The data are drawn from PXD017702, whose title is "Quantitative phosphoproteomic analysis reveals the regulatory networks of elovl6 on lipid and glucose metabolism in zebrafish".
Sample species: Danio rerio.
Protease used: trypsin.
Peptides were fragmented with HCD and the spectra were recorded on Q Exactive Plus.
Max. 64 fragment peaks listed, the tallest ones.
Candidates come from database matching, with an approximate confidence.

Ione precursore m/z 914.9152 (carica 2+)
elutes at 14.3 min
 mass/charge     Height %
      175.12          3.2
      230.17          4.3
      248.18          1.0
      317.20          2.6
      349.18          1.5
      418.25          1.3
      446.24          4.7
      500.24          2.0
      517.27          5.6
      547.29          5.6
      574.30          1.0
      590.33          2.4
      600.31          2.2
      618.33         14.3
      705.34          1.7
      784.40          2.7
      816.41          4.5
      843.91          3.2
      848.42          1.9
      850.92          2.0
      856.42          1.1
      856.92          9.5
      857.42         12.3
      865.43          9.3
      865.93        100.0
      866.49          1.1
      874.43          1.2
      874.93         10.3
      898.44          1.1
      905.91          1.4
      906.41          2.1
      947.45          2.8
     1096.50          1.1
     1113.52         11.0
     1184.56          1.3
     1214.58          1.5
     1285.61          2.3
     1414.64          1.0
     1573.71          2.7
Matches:
* (+229.16)-SETAPS(+79.97)NQSTPASSR: 55%
* (+229.16)-SETAPSNQST(+79.97)PASSR: 30%
* (+229.16)-SETAPS(+79.97)NQTSPASSR: 10%
Source protein: Spectrin beta chain (sptbn1, A0AB13A3L2)
Neutral mass: 1827.816 Da
Assigned peaks under the best match: 865.93 [precursor-H3PO4²⁺], 618.33 [b4], 1113.52 [b9-H3PO4], 547.29 [b3], 517.27 [y5], 446.24 [b2], 230.17 [cleaved tag], 175.12 [y1], 947.45 [y9], 784.40 [b6-H3PO4], 317.20 [b1], 590.33 [a4], 1285.61 [y13-H3PO4], 600.31 [b4-H2O], 906.41 [precursor-NH3²⁺], 500.24 [y5-NH3], 705.34 [y7], 349.18 [y3], 1214.58 [b10-H3PO4], 905.91 [precursor-H2O²⁺], 1184.56 [y12-H3PO4], 418.25 [a2], 898.44 [b7-H3PO4], 1414.64 [y14-H3PO4]